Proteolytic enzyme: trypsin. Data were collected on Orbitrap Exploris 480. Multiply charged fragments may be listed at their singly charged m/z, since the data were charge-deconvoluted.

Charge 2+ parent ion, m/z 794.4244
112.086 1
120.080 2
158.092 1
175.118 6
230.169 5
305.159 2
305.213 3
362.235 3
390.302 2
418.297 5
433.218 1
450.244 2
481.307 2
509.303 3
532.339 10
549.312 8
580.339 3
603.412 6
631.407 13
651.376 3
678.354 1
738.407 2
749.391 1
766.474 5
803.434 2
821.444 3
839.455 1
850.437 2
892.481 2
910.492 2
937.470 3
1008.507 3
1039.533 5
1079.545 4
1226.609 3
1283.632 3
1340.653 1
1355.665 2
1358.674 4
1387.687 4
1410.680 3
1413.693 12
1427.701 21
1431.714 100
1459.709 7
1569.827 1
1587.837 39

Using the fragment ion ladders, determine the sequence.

Since the precursor at m/z 794.4244 has charge 2+, its neutral mass is 1586.834 Da.

Series: y; read from: C-terminus; start: water plus a proton (19.018):
y1 175.118: +156.100 = R
y? 450.244: +275.126 = a gap that fits F + Q (order open)
y? 549.312: +99.068 = V
y? 678.354: +129.042 = tentatively E
y? 749.391: +71.037 = A
y? 850.437: +101.046 = T
y? 937.470: +87.033 = S
y? 1008.507: +71.037 = A
y? 1079.545: +71.038 = A
y? 1226.609: +147.064 = F
Delta mass, final y ion to intact peptide (MH+): 361.23 = G with the terminal +304.21

b ions, from the N-terminus, starting at a proton (1.007):
b1 362.235: +361.228 = G with the terminal +304.21
b2 509.303: +147.068 = F
b3 580.339: +71.036 = A
b4 651.376: +71.037 = A
b5 738.407: +87.031 = S
b6 839.455: +101.048 = T
b7 910.492: +71.037 = A
b8 1039.533: +129.041 = tentatively E

So far the sequence reads [TMTpro]-GFAASTA<gap 129.041>V<gap 275.126>R, with masses in place of the unread parts.

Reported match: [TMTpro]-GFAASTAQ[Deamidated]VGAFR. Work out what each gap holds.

The gap of 129.041 is Q[Deamidated], calculated 129.043.
The gap of 275.126 is GAF, calculated 275.127.
The whole peptide comes to 1586.838 Da, against 1586.834 measured.

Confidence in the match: 0.99
Peak labels: 112.086 is imm. R-NH3, 120.080 is imm. F, 158.092 is y(1)-NH3, 175.118 is y(1), 305.159 is y(2)-NH3, 305.213 is tag ion, 362.235 is b(1), 433.218 is y(4)-NH3, 450.244 is y(4), 481.307 is a(2), 509.303 is b(2), 549.312 is y(5), 580.339 is b(3), 651.376 is b(4), 678.354 is y(6), 738.407 is b(5), 749.391 is y(7), 821.444 is b(6)-H2O, 839.455 is b(6), 850.437 is y(8), 892.481 is b(7)-H2O, 910.492 is b(7), 937.470 is y(9), 1008.507 is y(10), 1039.533 is b(8), 1079.545 is y(11), 1226.609 is y(12), 1587.837 is parent